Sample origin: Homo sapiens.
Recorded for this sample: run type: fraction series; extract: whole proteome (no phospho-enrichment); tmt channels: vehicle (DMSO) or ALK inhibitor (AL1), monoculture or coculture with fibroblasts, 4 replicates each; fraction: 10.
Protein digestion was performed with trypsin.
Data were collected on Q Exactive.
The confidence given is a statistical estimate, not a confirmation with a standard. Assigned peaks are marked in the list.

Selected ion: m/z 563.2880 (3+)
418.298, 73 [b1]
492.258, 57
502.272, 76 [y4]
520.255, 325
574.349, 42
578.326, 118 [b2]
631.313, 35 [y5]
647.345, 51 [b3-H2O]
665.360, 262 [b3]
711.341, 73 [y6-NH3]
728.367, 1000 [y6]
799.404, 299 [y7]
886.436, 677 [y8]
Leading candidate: (+304.21)-IC(+57.02)SHSAPEQQAR [very high]
Modifications: a TMTpro tag on the N-terminus and carbamidomethylation on C2
Elemental formula: C63[13C]7H115N21[15N]2O23S
Monoisotopic mass: 1686.8432 Da
Mass error: -0.6 ppm
Matched intensity: 86%
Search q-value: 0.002
From protein: Surfeit locus protein 6 (SURF6, O75683)
Residues: 18-29
Neutral mass: 1686.842 Da
Residues the ladder does not order: Q9-R12